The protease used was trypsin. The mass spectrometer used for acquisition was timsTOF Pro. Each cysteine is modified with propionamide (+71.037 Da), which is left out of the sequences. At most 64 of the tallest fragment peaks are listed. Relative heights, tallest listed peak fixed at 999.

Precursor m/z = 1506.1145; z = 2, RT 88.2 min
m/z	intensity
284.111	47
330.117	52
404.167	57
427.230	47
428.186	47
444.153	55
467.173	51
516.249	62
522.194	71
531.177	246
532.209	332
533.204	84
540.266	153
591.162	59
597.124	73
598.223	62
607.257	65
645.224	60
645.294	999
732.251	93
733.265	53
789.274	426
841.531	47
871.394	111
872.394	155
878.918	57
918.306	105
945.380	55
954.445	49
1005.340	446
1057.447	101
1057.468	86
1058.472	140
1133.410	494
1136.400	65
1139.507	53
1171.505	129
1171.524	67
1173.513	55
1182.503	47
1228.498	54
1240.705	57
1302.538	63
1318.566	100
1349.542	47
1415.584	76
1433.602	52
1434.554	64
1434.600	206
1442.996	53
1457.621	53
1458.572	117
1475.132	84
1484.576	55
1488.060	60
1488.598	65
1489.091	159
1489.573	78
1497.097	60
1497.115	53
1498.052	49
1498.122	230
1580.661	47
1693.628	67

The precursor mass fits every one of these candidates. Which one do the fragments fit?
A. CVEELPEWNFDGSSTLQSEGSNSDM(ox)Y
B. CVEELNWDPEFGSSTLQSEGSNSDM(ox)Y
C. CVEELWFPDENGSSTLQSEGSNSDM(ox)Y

A = CVEELPEWNFDGSSTLQSEGSNSDM(ox)Y. Matching the b and y ions to the spectrum gives 16 for A, 11 for B and 11 for C.

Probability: 99%
Fragment matches: y4 at 531.177 | b4 at 532.209 | y5 at 645.224 | b5 at 645.294 | y6 at 732.251 | y7 at 789.274 | b7 at 871.394 | y8 at 918.306 | y9 at 1005.340 | b8 at 1057.468 | y10 at 1133.410 | b9 at 1171.505 | y11-H2O at 1228.498 | b10 at 1318.566 | b11-H2O at 1415.584 | b11 at 1433.602 | y13 at 1434.554 | precursor-H2O++ at 1497.115 | y16 at 1693.628